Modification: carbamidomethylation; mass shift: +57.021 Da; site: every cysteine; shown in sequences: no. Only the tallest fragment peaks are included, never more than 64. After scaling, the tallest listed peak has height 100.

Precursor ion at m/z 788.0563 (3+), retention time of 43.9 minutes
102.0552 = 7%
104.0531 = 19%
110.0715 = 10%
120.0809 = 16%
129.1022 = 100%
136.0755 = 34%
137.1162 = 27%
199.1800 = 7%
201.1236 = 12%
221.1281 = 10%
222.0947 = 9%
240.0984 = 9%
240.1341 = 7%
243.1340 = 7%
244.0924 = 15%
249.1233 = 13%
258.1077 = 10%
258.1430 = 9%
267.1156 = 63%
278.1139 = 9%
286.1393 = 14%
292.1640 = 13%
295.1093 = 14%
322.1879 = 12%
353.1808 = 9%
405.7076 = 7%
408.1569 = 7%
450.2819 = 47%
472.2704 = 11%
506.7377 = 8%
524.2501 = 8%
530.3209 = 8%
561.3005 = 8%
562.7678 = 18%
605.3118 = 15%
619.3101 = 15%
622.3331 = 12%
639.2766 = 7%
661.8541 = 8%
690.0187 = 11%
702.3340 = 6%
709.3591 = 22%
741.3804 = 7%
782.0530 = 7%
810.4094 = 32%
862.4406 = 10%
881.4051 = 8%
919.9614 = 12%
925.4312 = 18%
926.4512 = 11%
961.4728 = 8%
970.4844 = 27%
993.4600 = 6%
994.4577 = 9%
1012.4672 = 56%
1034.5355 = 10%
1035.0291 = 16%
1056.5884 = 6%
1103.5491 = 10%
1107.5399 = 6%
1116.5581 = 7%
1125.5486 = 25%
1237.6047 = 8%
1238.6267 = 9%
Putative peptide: MYKTDLEKDIISDTSGDFRK (prob. 0.99)
Calculated mass: 2361.1522 Da; Error: -2.2 ppm; Matched intensity: 75%; Bond coverage: 13 of 19
Fragment ions: imm E (102.0552), imm M (104.0531), imm F (120.0809), y1-H2O (129.1022), imm Y (136.0755), internal-IS (201.1236), internal-EK-H2O (240.1341), internal-LE (243.1340), internal-EK (258.1430), a2 (267.1156), internal-YK (292.1640), b2 (295.1093), y7(2+) (405.7076), y3 (450.2819), y9(2+) (506.7377), b4 (524.2501), b9(2+) (562.7678), y5-NH3 (605.3118), b10(2+) (619.3101), y5 (622.3331), b5 (639.2766), y18(3+) (690.0187), y6 (709.3591), y13(2+) (741.3804), parent-H2O(3+) (782.0530), y7 (810.4094), y15(2+) (862.4406), b7 (881.4051), y16(2+) (919.9614), y8 (925.4312), y17-H2O(2+) (961.4728), y17(2+) (970.4844), y9-H2O (994.4577), y9 (1012.4672), y18(2+) (1034.5355), y18(2+) isotope (1035.0291), y10-H2O (1107.5399), y10 (1125.5486), b10 (1237.6047), y11 (1238.6267)

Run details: Sample source (organism): Homo sapiens. The sample: material: cell lysate; method: SILAC, Q Exactive; silac pair: MCF-10A vs MCF-7. The peptide ions were fragmented by HCD.